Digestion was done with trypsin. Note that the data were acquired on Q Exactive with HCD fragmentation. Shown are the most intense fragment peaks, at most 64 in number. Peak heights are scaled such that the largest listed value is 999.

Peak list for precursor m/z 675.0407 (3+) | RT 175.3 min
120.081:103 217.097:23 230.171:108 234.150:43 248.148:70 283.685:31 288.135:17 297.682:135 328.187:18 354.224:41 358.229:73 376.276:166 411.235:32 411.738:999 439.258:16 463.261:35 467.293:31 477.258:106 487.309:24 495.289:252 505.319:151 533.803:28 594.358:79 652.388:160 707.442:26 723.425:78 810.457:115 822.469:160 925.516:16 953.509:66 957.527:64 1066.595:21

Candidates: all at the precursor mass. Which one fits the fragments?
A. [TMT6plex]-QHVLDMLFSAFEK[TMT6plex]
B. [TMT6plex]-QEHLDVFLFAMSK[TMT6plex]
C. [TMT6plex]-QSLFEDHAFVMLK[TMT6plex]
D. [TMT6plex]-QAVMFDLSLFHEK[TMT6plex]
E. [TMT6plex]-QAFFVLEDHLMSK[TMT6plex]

Best fit: A
b and y ion matches: 19 for A, 4 for B, 2 for C, 4 for D and 7 for E.

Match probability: 0.99
Peak labels:
376.276  y1
505.319  y2
652.388  y3
723.425  y4
810.457  y5
957.527  y6
358.229  b1
495.289  b2
248.148  b2 2+
594.358  b3
297.682  b3 2+
707.442  b4
354.224  b4 2+
822.469  b5
411.738  b5 2+
953.509  b6
477.258  b6 2+
1066.595  b7
533.803  b7 2+
487.309  y2-H2O
467.293  a2
925.516  a6
328.187  int(VLD)
120.081  imm(F)
230.171  cleaved tag